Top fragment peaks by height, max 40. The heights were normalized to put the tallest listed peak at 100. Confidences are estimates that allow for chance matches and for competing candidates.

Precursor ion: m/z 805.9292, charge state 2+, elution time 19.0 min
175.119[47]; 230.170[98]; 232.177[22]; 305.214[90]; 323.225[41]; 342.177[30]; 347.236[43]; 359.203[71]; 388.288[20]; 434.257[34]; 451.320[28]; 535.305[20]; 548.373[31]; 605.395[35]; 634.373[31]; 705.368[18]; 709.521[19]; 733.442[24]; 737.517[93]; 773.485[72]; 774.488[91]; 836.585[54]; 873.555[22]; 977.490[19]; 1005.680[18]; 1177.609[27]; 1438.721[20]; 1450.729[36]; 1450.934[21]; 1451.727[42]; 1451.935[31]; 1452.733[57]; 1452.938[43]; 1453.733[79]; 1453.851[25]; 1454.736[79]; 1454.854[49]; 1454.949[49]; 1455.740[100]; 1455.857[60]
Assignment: (tmtpro)-ETVVTSTTEPSR - 99%
Modifications: a TMTpro tag on the N-terminus | Chemical formula: C61[13C]7H116N16[15N]2O26 | Calculated monoisotopic mass: 1609.8484 Da | Precursor error: -2.8 ppm | Share of listed intensity explained: 22% | Bond coverage: 6 of 11 | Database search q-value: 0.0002 | Protein: Glucosidase 2 subunit beta (Prkcsh, O08795) | Precursor neutral mass: 1609.844 Da | Residues the ladder does not order: T5-E9, P10-S11
Peak identities: 175.119 y1 | 359.203 y3 | 977.490 y9 | 1177.609 y11 | 434.257 b1 | 535.305 b2 | 634.373 b3 | 733.442 b4 | 342.177 y3-NH3 | 305.214 cleaved tag

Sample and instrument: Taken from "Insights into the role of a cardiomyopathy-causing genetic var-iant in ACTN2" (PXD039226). Taxonomy: Mus musculus. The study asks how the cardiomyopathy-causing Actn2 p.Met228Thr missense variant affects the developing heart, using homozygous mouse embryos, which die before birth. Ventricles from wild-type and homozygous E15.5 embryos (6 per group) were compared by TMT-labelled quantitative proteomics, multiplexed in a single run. Conditions of this sample: strain: C57BL/6J; material: embryonic heart ventricle; time: embryonic day 15.5; multiplexed genotypes: wild type and homozygous Actn2 p.Met228Thr (6 each). The digesting enzyme was trypsin. The instrument in this experiment was Q Exactive HF.